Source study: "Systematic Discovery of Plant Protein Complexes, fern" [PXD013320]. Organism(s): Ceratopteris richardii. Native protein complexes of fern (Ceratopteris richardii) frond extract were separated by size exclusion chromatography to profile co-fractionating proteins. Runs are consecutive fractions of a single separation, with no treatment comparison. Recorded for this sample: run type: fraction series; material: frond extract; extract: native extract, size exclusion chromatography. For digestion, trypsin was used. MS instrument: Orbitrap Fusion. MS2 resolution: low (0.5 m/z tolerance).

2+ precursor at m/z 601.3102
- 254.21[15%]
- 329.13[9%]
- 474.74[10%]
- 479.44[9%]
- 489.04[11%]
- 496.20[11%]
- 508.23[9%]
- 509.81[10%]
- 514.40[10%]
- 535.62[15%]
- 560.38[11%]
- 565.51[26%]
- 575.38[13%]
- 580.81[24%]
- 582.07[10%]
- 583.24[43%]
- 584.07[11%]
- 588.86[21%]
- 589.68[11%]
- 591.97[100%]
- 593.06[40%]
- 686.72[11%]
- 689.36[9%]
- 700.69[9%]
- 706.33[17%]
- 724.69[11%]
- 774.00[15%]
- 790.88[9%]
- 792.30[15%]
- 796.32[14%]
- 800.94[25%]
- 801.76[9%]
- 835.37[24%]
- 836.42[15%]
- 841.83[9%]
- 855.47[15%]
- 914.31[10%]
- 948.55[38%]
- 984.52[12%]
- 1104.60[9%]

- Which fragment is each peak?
  y6: 706.33
y7: 835.37
y8: 948.55
y8++: 474.74
y10: 1104.60
b3: 254.21
b5: 496.20
b8: 855.47
b9: 984.52
y6-NH3: 689.36
prec-H2O++: 591.97
y7 isotope: 836.42

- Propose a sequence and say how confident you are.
  PGVLELMDEAK
How sure: 0.99